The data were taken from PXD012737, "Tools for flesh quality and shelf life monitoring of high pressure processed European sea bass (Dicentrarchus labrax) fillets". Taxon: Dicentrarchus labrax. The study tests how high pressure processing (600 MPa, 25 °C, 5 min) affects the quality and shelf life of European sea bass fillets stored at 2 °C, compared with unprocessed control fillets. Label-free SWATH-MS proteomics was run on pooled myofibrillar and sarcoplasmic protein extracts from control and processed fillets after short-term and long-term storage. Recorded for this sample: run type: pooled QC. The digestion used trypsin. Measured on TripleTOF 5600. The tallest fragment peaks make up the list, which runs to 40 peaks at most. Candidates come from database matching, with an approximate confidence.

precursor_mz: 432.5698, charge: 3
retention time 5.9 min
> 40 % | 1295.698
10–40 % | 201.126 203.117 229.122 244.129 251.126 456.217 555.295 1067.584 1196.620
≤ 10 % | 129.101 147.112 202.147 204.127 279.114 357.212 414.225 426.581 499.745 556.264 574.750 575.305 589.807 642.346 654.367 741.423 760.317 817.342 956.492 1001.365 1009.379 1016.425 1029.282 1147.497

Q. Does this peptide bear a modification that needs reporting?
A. The answer is no.

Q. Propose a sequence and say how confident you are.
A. VEGDKLVVDGHK, probability 99%

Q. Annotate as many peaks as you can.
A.
y1-H2O	129.10
y1	147.11
a2	201.13
b2	229.12
DK internal	244.13
DKL internal	357.21
y4	456.22
y5	555.30
b11^2+	575.31
y11-H2O^2+	589.81
b6	642.35
y6	654.37
b7	741.42
y10	1067.58
y11	1196.62
prec	1295.70

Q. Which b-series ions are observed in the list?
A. b2, b6, b7 and b11.